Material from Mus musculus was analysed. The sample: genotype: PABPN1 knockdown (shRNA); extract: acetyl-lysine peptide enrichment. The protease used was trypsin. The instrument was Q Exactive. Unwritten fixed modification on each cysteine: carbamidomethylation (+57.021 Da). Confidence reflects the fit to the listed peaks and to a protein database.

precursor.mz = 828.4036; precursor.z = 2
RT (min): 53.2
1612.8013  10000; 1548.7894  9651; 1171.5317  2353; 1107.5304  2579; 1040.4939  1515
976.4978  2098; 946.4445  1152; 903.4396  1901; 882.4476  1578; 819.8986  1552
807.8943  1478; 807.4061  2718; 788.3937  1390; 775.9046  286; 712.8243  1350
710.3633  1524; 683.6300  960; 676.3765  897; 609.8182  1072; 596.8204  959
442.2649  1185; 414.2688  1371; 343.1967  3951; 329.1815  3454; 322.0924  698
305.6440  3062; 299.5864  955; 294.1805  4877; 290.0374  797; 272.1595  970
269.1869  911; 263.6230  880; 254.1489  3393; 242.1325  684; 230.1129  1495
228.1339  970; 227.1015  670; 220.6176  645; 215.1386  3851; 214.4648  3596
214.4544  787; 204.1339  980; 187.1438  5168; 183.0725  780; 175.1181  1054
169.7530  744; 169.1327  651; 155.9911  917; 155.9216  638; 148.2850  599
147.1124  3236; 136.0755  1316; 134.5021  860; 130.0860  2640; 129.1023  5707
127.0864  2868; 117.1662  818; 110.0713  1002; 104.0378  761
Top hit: LTGAVM(+15.99)HYGNMK(+42.01)FK with an M+1 precursor (40%); or LTGAVMHYGNM(+15.99)K(+42.01)FK with an M+1 precursor (30%); or LTGAVMHYGN(+0.98)M(+15.99)K(+42.01)FK (5%)
Observed mass: 1654.793 Da (M+1 peak)
Peaks accounted for (best match): 110.0713 is H immonium, 129.1023 is y1-H2O, 130.0860 is y1-NH3, 136.0755 is Y immonium, 147.1124 is y1, 187.1438 is a2, 215.1386 is b2, 228.1339 is GAV internal, 230.1129 is TGA internal, 254.1489 is b3-H2O, 272.1595 is b3, 294.1805 is y2, 329.1815 is TGAV internal, 343.1967 is b4, 414.2688 is a5, 442.2649 is b5, 882.4476 is b9-CH4SO, 946.4445 is b9